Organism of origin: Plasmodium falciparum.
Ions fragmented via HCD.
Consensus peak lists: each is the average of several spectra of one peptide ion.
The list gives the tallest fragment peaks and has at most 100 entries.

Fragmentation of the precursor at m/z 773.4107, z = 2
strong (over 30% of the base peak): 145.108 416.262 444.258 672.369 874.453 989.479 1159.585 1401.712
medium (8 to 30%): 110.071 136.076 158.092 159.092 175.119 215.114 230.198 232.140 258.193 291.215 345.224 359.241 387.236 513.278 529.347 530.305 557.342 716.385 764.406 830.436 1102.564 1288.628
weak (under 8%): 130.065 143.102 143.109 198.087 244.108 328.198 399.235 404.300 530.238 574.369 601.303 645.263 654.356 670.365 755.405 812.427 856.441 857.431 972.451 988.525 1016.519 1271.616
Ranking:
1) [iTRAQ4plex]-LEGLDTGWNALGR (0.99)
Modifications: an iTRAQ 4-plex tag on the N-terminus
Molecular formula: C65[13C]3H108N19[15N]O21
Monoisotopic mass: 1544.8069 Da
Explained intensity: 86%
Bond coverage: 11 of 12
Residues the ladder does not order: T6-G7
Assignments: 145.108 = cleaved tag, 158.092 = y1-NH3, 159.092 = imm. W, 175.119 = y1, 215.114 = y2-NH3, 230.198 = a1, 232.140 = y2, 244.108 = int GW, 258.193 = b1, 328.198 = y3-NH3, 345.224 = y3, 359.241 = a2, 387.236 = b2, 399.235 = y4-NH3, 416.262 = y4, 444.258 = b3, 513.278 = y5-NH3, 529.347 = a4, 530.305 = y5, 557.342 = b4, 654.356 = b5-H2O, 672.369 = b5, 716.385 = y6, 755.405 = b6-H2O, 764.406 = prec-H2O++, 812.427 = b7-H2O, 830.436 = b7, 856.441 = y8-H2O, 857.431 = y8-NH3, 874.453 = y8, 972.451 = y9-NH3, 988.525 = a8, 989.479 = y9, 1016.519 = b8, 1102.564 = y10, 1159.585 = y11, 1288.628 = y12